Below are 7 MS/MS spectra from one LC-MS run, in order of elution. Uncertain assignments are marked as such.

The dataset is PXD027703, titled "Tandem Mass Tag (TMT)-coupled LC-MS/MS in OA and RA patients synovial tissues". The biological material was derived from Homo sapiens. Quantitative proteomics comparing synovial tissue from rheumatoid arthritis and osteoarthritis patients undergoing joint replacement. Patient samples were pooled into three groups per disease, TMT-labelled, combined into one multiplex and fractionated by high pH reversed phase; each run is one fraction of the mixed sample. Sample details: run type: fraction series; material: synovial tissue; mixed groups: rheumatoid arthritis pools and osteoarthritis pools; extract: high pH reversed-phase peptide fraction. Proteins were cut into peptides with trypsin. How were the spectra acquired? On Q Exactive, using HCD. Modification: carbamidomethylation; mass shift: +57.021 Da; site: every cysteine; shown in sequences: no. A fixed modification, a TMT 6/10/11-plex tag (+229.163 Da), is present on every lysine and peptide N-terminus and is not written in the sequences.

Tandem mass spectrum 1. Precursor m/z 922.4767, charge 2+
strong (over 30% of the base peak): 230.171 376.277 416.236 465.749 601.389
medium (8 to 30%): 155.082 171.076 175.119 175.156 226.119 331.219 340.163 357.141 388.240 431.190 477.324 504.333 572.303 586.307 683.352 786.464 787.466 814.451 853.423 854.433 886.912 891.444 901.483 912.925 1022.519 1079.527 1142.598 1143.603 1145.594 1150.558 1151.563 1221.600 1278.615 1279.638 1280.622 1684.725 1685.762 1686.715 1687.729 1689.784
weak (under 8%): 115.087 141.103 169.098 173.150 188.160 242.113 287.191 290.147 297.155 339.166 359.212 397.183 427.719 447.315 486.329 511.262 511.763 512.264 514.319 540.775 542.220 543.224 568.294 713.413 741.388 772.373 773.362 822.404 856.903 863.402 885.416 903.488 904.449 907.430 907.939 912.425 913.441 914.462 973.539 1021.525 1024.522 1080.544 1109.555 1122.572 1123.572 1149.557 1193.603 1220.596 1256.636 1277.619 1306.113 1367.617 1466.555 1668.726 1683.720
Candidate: EQTFSGGTSQDTK
Match probability: 0.25
Runners-up: none of these 0.75
Ion assignments:
376.28 → y(1)+
477.32 → y(2)+
1022.52 → y(8)+
511.76 → y(8)++
1109.56 → y(9)+
1256.64 → y(10)+
359.21 → b(1)+
822.40 → b(5)+
1367.62 → b(11)+
891.44 → y(6)-NH3+
331.22 → a(1)+
230.17 → whole tag
512.26 → y(8)++ 13C

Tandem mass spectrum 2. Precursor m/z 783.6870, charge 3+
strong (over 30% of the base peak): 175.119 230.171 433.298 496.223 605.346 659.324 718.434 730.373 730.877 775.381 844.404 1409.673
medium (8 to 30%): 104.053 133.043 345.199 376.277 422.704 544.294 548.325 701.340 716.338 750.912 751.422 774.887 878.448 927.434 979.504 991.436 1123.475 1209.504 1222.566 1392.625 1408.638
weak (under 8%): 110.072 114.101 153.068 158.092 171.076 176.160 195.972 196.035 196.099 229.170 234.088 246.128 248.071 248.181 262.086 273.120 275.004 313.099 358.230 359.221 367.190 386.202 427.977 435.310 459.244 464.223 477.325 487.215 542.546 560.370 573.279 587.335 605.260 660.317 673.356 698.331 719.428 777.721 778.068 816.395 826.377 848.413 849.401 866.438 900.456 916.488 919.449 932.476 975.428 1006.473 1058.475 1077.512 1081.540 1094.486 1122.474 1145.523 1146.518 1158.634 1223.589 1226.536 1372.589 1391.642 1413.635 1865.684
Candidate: no confident match
Some peaks fit a peptide that may have been co-isolated: DNNQFASASLDR, charge 2, m/z 783.89; its peaks: y(1)+ 175.12, b(2)+ 459.24, b(3)+ 573.28, b(4)+ 701.34, b(5)+ 848.41, y(8)+ 866.44, b(6)+ 919.45, b(7)+ 1006.47, b(8)+ 1077.51

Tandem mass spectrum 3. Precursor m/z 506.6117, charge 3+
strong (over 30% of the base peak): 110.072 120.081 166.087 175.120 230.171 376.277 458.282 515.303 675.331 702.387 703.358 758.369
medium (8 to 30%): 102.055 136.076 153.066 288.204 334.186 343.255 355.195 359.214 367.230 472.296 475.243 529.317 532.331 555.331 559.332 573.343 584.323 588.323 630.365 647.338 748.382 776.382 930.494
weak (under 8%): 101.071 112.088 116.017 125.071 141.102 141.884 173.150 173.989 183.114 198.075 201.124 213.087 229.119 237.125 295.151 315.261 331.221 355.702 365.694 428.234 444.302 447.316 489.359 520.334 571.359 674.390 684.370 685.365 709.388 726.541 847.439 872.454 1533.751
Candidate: ELTELDIYHR
Match probability: 0.98
Runners-up: none
Calculated mass: 1516.8088 Da; Precursor mass error: +2.9 ppm; Explained intensity: 37%
Ion assignments:
175.12 → y(1)+
475.24 → y(3)+
588.32 → y(4)+
703.36 → y(5)+
359.21 → b(1)+
472.30 → b(2)+
573.34 → b(3)+
702.39 → b(4)+
930.49 → b(6)+
295.15 → y(2)-NH3+
555.33 → b(3)-H2O+
684.37 → b(4)-H2O+
331.22 → a(1)+
444.30 → a(2)+
674.39 → a(4)+
102.06 → E immonium
110.07 → H immonium
112.09 → R-NH3 immonium
136.08 → Y immonium
230.17 → whole tag

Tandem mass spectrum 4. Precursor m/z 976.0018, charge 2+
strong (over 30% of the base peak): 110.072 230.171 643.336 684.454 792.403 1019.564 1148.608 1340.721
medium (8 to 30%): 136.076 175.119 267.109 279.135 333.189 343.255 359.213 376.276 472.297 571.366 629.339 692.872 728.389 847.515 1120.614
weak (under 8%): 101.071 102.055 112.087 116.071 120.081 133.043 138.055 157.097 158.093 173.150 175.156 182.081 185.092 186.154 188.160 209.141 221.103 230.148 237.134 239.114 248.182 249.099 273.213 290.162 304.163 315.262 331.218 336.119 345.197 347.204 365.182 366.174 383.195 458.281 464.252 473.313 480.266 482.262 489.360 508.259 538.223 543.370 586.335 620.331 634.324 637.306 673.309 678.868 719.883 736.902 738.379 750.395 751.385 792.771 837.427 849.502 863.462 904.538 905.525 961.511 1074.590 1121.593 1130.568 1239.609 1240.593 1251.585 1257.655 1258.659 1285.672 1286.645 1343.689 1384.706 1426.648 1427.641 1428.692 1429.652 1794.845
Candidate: unidentified

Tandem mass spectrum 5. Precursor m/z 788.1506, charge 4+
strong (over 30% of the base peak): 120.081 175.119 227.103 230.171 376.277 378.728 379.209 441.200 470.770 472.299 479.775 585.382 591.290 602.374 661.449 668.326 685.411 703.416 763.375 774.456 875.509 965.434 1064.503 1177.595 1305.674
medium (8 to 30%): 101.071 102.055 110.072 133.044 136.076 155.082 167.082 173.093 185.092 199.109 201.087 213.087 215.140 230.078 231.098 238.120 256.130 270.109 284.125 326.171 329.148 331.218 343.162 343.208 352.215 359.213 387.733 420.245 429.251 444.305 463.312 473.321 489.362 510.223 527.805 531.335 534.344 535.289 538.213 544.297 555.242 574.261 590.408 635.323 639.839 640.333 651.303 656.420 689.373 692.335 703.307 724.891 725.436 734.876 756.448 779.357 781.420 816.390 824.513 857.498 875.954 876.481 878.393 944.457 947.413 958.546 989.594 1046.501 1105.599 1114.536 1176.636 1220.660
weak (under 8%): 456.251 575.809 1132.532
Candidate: TISATATTEAEPEVDNLLVSDATPDGFR
Match probability: 0.99
Runners-up: none
Calculated mass: 3148.5615 Da; Precursor mass error: +3.7 ppm; Explained intensity: 59%
Ion assignments:
175.12 → y(1)+
379.21 → y(3)+
591.29 → y(5)+
692.34 → y(6)+
763.38 → y(7)+
878.39 → y(8)+
965.43 → y(9)+
1064.50 → y(10)+
1177.60 → y(11)+
331.22 → b(1)+
444.31 → b(2)+
531.34 → b(3)+
602.37 → b(4)+
703.42 → b(5)+
774.46 → b(6)+
875.51 → b(7)+
1105.60 → b(9)+
1176.64 → b(10)+
1305.67 → b(11)+
574.26 → y(5)-NH3+
947.41 → y(9)-H2O+
1046.50 → y(10)-H2O+
685.41 → b(5)-H2O+
756.45 → b(6)-H2O+
857.50 → b(7)-H2O+
958.55 → b(8)-H2O+
155.08 → int. AT-H2O
173.09 → int. AT
185.09 → int. PD-CO
199.11 → int. TP
201.09 → int. EA
213.09 → int. PD
227.10 → int. EP
230.08 → int. DN
231.10 → int. TE
270.11 → int. PDG
326.17 → int. PEV
329.15 → int. VDN
343.16 → int. DNL
441.20 → int. PEVD
555.24 → int. PEVDN
668.33 → int. PEVDNL
102.06 → E immonium
120.08 → F immonium
230.17 → whole tag

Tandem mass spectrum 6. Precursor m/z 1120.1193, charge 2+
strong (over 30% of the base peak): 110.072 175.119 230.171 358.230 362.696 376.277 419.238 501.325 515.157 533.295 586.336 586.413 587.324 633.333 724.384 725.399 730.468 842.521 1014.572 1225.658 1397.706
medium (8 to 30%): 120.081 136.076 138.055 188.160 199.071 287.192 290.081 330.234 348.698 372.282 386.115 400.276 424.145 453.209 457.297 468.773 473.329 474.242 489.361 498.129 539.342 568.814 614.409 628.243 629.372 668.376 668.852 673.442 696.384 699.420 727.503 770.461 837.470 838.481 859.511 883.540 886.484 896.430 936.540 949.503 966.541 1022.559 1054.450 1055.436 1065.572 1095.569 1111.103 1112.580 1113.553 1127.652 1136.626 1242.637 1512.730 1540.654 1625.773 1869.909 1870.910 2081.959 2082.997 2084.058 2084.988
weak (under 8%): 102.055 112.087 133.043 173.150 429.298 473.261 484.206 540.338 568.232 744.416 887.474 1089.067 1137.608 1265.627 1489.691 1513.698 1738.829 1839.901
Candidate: GLTLLDGDLPEQENVLQR
Match probability: 0.90
Runners-up: none
Calculated mass: 2238.2059 Da; Precursor mass error: +8.1 ppm; Explained intensity: 31%
Ion assignments:
175.12 → y(1)+
629.37 → y(5)+
886.48 → y(7)+
1112.58 → y(9)+
1225.66 → y(10)+
1397.71 → y(12)+
1512.73 → y(13)+
287.19 → b(1)+
400.28 → b(2)+
501.33 → b(3)+
614.41 → b(4)+
727.50 → b(5)+
842.52 → b(6)+
1014.57 → b(8)+
1127.65 → b(9)+
372.28 → a(2)+
473.33 → a(3)+
586.41 → a(4)+
1111.10 → parent-H2O++
484.21 → int. PEQE
102.06 → E immonium
112.09 → R-NH3 immonium
230.17 → whole tag

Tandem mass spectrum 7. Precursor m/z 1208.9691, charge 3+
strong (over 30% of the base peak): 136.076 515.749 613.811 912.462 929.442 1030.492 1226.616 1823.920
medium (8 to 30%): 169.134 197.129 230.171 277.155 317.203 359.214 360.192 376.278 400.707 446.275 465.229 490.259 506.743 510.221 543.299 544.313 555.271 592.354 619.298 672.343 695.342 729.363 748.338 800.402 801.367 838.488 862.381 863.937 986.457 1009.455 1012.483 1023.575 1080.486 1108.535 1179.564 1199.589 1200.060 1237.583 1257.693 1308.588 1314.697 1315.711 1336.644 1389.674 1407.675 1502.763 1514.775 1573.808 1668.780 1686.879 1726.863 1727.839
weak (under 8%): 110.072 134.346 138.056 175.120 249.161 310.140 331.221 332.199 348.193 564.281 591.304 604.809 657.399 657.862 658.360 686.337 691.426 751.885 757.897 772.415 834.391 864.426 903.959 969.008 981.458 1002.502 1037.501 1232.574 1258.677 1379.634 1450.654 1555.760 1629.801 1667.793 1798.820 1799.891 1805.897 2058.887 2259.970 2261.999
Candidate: none found